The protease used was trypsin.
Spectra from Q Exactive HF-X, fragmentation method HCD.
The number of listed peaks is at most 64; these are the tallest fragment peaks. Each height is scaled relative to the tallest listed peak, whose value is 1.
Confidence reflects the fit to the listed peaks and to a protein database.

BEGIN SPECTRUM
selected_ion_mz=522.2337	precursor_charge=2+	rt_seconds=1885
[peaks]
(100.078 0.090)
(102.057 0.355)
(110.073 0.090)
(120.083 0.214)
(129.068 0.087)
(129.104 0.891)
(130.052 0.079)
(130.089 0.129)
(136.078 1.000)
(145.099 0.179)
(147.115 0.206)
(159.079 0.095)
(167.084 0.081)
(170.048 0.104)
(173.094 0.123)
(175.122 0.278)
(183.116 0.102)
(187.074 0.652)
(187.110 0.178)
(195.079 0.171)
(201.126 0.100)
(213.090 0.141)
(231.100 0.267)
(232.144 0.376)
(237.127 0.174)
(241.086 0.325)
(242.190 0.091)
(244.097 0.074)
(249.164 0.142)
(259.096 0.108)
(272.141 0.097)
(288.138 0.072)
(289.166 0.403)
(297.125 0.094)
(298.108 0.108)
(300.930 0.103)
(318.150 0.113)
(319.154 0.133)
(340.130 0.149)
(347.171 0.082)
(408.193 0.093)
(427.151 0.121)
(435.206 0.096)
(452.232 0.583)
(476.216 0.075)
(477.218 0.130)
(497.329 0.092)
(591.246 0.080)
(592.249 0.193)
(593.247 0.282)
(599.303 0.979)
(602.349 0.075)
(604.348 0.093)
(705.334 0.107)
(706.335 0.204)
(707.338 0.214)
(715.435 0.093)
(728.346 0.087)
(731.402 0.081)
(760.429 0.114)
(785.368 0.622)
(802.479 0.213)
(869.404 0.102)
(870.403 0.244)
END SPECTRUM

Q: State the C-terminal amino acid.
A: Arginine, i.e. R.

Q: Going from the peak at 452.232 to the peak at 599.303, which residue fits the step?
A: Difference 147.071, in line with phenylalanine (F) (residue mass 147.068).

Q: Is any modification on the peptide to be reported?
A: Nope.

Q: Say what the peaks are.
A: imm(Y) = 136.078, y4 = 599.303, internal EG = 187.074, y6 = 785.368, y3 = 452.232, y2 = 289.166, a1 = 102.057, b2-H2O = 241.086, y1 = 175.122, a2 = 231.100, imm(F) = 120.083, b4-H2O = 427.151, b2 = 259.096, b3-H2O = 298.108, y2-NH3 = 272.141, y3-NH3 = 435.206, internal EG-CO = 159.079, y5 = 728.346

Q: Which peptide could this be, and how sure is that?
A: EEGEFYNR (confident)

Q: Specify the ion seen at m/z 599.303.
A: The identity of the m/z 599.303 peak is y4: the last 4 residues (FYNR), charge 1+.